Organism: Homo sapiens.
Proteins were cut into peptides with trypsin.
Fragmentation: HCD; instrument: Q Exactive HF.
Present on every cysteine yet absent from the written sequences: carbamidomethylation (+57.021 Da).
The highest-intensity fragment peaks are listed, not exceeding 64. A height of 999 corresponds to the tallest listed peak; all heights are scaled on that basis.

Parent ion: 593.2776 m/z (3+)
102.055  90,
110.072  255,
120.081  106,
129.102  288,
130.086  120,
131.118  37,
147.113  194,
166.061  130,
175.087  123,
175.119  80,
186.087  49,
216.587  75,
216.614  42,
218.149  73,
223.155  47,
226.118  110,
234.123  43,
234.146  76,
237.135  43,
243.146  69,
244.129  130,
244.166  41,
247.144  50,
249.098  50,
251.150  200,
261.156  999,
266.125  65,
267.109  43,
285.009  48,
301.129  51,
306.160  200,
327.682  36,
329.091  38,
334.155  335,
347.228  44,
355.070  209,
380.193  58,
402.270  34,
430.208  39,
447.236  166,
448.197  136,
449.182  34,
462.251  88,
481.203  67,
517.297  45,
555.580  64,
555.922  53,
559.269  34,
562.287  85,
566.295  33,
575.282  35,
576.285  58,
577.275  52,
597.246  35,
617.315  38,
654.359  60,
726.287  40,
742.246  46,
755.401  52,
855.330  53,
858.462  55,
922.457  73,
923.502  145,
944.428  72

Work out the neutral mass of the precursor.
The calculation (m/z − 1.00728) × 3 returns 1776.811 Da.

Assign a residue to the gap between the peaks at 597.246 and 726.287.
The two peaks differ by 129.041; this matches glutamate (E), residue mass 129.043.

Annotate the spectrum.
ion	m/z
y1	147.113
y2	218.149
y4	402.270
y5	517.297
y6	654.359
y6(2+)	327.682
y7	755.401
y9	923.502
y9(2+)	462.251
y15(3+)	555.580
b2	251.150
b3	380.193
b5	597.246
b6	726.287
b7	855.330
y1-H2O	129.102
y1-NH3	130.086
a2	223.155
E immonium	102.055
H immonium	110.072

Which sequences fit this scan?
IHEGCEEPATHN[+0.9840]ALAK [0.98]